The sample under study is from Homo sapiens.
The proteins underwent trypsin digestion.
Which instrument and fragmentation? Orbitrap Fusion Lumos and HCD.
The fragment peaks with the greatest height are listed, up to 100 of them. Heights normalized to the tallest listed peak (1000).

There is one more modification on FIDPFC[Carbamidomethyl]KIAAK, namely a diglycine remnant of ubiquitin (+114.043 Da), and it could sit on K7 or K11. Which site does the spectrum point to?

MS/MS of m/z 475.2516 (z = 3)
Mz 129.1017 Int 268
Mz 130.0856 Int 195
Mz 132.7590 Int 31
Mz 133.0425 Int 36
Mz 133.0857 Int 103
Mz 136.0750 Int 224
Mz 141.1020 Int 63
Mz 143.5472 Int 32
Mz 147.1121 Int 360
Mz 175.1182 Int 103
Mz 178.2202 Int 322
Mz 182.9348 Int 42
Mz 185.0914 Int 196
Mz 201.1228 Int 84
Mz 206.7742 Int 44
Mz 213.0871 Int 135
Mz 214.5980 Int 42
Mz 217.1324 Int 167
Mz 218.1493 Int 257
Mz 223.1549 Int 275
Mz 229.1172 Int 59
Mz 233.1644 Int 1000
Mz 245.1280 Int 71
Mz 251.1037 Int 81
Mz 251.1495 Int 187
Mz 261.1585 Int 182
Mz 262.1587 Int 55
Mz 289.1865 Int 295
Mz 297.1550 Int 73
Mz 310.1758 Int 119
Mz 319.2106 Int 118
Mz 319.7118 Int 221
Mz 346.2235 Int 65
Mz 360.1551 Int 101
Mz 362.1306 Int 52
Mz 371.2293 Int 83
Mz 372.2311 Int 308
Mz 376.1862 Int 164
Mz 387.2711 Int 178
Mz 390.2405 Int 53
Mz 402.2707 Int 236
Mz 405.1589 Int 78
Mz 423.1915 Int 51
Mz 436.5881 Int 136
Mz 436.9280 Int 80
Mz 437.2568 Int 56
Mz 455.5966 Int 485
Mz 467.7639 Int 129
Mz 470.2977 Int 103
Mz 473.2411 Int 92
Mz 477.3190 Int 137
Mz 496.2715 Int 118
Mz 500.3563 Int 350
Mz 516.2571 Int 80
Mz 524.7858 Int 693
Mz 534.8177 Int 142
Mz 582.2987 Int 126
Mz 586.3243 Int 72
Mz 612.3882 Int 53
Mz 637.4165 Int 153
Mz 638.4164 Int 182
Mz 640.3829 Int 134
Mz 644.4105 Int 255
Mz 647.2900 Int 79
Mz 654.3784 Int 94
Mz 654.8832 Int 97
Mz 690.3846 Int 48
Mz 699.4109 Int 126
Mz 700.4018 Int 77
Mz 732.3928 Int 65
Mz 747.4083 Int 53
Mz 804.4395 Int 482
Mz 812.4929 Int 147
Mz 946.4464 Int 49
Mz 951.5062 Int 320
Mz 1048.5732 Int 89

For y1 at 147.1121, y2 at 218.1493 and y3 at 289.1865, K7 gives a match and placement on K11 gives none. K7 carries the modification: FIDPFC[Carbamidomethyl]K[GG]IAAK.

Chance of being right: 0.99
Marked peaks: 233.1644 [a2], 524.7858 [y8^2], 804.4395 [y6], 147.1121 [y1], 951.5062 [y7], 289.1865 [y3], 129.1017 [y1-H2O], 218.1493 [y2], 644.4105 [y5], 402.2707 [y4], 130.0856 [y1-NH3], 261.1585 [b2], 376.1862 [b3], 582.2987 [y9^2], 360.1551 [internal DPF], 473.2411 [b4], 1048.5732 [y8], 201.1228 [y2-NH3], 516.2571 [internal C[Carbamidomethyl]K[GG]I], 405.1589 [internal PFC[Carbamidomethyl]], 133.0425 [immonium C(cam)]